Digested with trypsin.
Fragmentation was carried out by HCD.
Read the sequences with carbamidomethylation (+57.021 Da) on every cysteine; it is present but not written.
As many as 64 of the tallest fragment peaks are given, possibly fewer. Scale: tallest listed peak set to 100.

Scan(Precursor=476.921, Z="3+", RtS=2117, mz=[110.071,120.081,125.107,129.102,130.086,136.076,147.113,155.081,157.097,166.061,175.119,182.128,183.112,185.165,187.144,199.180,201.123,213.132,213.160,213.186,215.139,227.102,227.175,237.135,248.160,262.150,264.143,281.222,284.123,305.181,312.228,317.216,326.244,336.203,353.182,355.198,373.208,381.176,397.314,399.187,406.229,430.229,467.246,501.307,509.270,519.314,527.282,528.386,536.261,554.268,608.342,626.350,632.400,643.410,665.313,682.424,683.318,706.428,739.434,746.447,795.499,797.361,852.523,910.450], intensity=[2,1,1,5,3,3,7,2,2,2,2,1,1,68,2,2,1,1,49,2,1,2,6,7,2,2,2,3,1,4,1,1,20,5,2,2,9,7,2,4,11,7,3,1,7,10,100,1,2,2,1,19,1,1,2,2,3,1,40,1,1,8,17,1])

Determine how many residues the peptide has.
13 amino acid residues.

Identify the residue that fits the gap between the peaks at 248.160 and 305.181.
A gap of 57.021 fits glycine (G), residue mass 57.021.

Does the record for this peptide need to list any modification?
None to report.

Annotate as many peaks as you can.
y1 +K (147.11), y2 +T (248.16), y3 +G (305.18), y4 +T (406.23), y5 +L (519.31), y6 +I (632.40), y7 +N (746.45), b2 +VH (237.14), b3 +V (336.20), b4 +M (467.25), b5 +S (554.27), b6 +E (683.32), b7 +N (797.36), b7^2+ (399.19), b8 +I (910.45), y1-H2O (129.10), y1-NH3 (130.09), y5-H2O (501.31), b5-H2O (536.26), b6-H2O (665.31), immonium H (110.07)

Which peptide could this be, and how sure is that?
VHVMSENILTGTK, probability 99%